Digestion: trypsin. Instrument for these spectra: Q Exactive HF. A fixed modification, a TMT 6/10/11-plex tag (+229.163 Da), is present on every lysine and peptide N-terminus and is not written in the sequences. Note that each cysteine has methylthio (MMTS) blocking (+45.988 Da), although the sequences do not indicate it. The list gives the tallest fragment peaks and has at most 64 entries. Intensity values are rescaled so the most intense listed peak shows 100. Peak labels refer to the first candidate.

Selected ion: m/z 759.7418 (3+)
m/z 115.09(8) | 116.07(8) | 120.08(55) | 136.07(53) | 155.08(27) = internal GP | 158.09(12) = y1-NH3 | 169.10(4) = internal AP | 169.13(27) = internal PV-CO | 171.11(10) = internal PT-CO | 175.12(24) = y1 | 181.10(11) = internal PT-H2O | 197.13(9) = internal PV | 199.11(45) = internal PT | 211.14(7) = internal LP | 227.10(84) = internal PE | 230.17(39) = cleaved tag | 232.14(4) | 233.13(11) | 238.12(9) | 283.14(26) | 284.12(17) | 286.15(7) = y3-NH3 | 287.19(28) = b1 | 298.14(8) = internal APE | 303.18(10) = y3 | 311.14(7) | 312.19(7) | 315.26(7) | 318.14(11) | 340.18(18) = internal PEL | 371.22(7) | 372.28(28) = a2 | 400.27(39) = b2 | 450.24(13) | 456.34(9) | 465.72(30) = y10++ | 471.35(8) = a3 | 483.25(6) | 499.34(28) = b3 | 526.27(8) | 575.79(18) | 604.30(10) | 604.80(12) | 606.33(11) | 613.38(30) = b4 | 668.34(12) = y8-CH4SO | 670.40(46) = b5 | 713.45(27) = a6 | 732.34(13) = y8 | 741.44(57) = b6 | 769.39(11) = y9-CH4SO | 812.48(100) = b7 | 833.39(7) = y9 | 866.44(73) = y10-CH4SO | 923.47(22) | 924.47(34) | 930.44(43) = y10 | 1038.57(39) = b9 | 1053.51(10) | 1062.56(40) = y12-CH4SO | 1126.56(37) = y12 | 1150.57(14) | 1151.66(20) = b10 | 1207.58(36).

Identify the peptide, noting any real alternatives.
GIVNGAAPELPVPTGGPM(+15.99)AGAR [99%]

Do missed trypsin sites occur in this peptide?
Zero.